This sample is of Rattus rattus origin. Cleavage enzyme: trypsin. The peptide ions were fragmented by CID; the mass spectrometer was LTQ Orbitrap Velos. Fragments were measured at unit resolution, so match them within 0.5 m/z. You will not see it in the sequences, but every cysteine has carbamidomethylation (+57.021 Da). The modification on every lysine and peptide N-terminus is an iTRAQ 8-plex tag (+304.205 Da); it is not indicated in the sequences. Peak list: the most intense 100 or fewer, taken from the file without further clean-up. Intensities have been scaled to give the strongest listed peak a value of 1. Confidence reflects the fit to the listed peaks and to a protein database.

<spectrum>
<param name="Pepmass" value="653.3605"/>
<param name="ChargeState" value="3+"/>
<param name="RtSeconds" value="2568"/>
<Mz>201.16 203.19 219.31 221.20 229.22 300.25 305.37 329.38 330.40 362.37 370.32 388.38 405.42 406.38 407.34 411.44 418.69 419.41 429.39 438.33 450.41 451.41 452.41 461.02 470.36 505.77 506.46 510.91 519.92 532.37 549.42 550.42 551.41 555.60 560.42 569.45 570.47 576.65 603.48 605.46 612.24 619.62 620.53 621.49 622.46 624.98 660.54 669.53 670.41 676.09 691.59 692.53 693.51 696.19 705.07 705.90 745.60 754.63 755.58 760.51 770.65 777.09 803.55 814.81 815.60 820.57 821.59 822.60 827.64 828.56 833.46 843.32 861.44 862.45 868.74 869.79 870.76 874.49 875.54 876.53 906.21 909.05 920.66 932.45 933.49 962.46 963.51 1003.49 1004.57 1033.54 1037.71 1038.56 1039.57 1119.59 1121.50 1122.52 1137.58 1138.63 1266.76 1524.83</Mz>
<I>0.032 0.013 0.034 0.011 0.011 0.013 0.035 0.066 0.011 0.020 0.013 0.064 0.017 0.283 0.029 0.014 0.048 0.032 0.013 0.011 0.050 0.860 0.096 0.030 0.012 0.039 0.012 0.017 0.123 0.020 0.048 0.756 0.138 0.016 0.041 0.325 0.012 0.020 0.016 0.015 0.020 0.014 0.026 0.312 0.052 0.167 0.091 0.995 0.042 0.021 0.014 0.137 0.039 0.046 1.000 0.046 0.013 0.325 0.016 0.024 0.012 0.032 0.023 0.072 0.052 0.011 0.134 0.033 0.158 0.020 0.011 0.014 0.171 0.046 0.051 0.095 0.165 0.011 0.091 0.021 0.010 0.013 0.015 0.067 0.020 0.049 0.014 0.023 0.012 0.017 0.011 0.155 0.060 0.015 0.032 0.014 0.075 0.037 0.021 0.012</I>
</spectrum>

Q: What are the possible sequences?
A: TPQEDYVEAAVK - 99%

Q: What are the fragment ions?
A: 406.38 = b1, 407.34 = b1 isotope, 451.41 = y1, 452.41 = y1 isotope, 461.02 = y6++, 519.92 = b6++, 532.37 = y2-H2O, 550.42 = y2, 551.41 = y2 isotope, 560.42 = b7-H2O++, 569.45 = b7++, 621.49 = y3, 622.46 = y3 isotope, 624.98 = b8-H2O++, 660.54 = b9-H2O++, 669.53 = b9++, 692.53 = y4, 693.51 = y4 isotope, 705.07 = b10++, 754.63 = b11++, 760.51 = b4, 777.09 = y11++, 803.55 = y5-H2O, 821.59 = y5, 822.60 = y5 isotope, 875.54 = b5, 876.53 = b5 isotope, 920.66 = y6, 1038.56 = b6, 1039.57 = b6 isotope, 1137.58 = b7, 1138.63 = b7 isotope, 1266.76 = b8

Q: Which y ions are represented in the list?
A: y1, y2, y3, y4, y5, y6 and y11.

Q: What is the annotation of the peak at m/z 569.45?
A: The peak at m/z 569.45 belongs to b7++, i.e. the first 7 residues (TPQEDYV), charge 2+.

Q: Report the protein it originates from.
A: RNA helicase (Dhx38, D4A321, Rattus norvegicus), residues 719 to 730.

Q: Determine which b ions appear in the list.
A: b1, b4, b5, b6, b7, b8, b9, b10 and b11.